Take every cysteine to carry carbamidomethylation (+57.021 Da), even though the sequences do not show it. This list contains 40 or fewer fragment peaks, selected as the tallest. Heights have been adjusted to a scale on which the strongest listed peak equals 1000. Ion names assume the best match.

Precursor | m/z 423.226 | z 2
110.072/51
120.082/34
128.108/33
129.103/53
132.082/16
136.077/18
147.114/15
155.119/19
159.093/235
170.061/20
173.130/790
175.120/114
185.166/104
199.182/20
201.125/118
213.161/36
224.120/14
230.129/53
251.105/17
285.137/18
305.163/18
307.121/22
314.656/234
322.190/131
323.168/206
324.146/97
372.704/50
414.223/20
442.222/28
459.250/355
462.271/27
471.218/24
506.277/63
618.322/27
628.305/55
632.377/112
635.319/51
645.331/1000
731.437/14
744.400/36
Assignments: 175.120: y1 +R; 322.190: y2 +F; 459.250: y3 +H; 645.331: y4 +W; 323.168: y4²⁺; 744.400: y5 +V; 372.704: y5²⁺; 201.125: b2 +TV; 305.163: y2-NH3; 442.222: y3-NH3; 628.305: y4-NH3; 314.656: y4-NH3²⁺; 173.130: a2; 414.223: precursor-H2O²⁺; 285.137: int(HF); 324.146: int(WH); 471.218: int(WHF); 110.072: imm. H; 120.082: imm. F; 159.093: imm. W
Peptide: TVWHFR (almost certain, 99%)
Calculated monoisotopic mass: 844.4344 Da | Share of listed intensity explained: 83% | Protein: Protein farnesyltransferase/geranylgeranyltransferase type-1 subunit alpha (FNTA, P49354) | Taxon: Homo sapiens | Residues the ladder does not order: none

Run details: Organism of origin: Homo sapiens. Fragmentation was done with HCD.